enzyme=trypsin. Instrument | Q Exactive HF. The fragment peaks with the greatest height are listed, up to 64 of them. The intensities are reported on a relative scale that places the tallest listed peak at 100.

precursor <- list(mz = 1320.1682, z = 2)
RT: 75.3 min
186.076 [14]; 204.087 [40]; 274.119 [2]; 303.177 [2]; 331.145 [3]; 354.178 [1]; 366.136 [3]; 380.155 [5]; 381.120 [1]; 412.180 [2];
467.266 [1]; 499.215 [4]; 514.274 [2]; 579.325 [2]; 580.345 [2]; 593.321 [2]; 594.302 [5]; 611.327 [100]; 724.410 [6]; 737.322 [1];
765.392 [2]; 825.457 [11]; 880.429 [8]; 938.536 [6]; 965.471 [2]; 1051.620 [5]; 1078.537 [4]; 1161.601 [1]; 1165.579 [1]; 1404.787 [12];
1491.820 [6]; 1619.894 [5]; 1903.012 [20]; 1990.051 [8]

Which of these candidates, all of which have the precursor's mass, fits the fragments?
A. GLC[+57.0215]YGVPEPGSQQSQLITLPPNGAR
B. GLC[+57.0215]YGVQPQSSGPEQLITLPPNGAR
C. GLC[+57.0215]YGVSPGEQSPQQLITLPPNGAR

C fits best. Series b and y, matched ions: 9 for A, 9 for B and 14 for C.

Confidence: near certain, 99%
Fragment annotation: y3 (303.177) | b3 (331.145) | internal-PQQ (354.178) | internal-C[+57.0215]YG (381.120) | internal-PGEQ (412.180) | internal-PGEQS (499.215) | y5 (514.274) | internal-PQQLI (580.345) | y6-NH3 (594.302) | y6 (611.327) | y7 (724.410) | b7 (737.322) | y8 (825.457) | y9 (938.536) | y10 (1051.620) | y13 (1404.787) | y14 (1491.820) | y15 (1619.894) | y18 (1903.012) | y19 (1990.051)